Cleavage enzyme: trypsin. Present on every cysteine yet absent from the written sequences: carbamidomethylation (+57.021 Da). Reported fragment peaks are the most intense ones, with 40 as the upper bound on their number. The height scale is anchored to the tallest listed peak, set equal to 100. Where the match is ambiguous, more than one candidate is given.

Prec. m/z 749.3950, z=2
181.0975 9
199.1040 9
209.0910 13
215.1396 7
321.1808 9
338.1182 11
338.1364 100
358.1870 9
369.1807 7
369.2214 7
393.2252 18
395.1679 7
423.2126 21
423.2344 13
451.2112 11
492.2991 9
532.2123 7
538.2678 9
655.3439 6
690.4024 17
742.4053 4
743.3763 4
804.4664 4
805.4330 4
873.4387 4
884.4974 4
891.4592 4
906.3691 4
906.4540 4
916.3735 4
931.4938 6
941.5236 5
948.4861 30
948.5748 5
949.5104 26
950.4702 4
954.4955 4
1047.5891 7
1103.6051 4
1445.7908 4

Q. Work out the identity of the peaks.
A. 393.2252 = y(3)+, 492.2991 = y(4)+, 690.4024 = y(6)+, 891.4592 = y(8)+, 948.4861 = y(9)+, 209.0910 = b(2)+, 338.1364 = b(3)+, 451.2112 = b(4)+, 181.0975 = a(2)+

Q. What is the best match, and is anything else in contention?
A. [-17.0265]-QPELVGSNPTVAFR (firm, 99%)

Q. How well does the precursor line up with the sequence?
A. The calculated m/z equals 749.3884; accordingly, the error equals +8.7 ppm.

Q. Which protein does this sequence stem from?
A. Endochitinase At2g43590 (At2g43590, O24658), residues 189 to 202 (not unique: other genes encoding it, 6).

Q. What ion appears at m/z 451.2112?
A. The m/z 451.2112 peak is b(4)+, meaning the first 4 residues (QPEL), charge 1+.